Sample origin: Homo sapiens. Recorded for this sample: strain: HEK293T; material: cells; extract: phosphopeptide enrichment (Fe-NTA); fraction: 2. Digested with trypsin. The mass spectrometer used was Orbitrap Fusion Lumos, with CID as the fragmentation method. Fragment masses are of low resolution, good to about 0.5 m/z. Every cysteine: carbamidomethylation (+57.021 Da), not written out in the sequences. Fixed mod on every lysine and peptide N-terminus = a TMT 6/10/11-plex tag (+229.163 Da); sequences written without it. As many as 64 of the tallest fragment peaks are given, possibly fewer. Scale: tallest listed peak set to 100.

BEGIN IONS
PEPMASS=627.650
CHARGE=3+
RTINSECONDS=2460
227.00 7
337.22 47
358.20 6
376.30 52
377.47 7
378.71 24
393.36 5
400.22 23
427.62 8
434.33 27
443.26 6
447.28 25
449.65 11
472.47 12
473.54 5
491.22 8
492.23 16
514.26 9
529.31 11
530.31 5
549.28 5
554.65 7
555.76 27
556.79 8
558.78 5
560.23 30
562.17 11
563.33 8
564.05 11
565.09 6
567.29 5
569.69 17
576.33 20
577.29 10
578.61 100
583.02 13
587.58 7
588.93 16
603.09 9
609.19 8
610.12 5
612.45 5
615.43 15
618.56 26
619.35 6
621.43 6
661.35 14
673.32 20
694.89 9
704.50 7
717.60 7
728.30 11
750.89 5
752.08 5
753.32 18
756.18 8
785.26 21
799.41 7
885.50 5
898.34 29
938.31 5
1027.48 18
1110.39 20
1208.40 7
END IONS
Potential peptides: {"NSEPAGLET(ph)PEAK": "99%"}
PTMs: phosphorylation on T9 | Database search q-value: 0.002 | Protein: Bifunctional glutamate/proline--tRNA ligase (EPRS1, P07814) | Protein's organism: Homo sapiens | Precursor neutral mass: 1879.928 Da | Residues the ladder does not order: N1-E3, P4-A5
Fragment ions: y4^2+ 337.22; y1-H2O 358.20; y1 376.30; y1 isotope 377.47; y5-H3PO4^2+ 378.71; b6^2+ 393.36; y5^2+ 427.62; y6-H3PO4^2+ 443.26; y2 447.28; b7^2+ 449.65; y6^2+ 492.23; b8^2+ 514.26; b9-H3PO4^2+ 555.76; b3 560.23; y9-H3PO4^2+ 564.05; y3 576.33; y10-H3PO4^2+ 612.45; y10^2+ 661.35; y4 673.32; b12-H3PO4^2+ 704.50; b5 728.30; b12^2+ 753.32; b6 785.26; y6-H3PO4 885.50; b7 898.34; b8 1027.48; b9 1208.40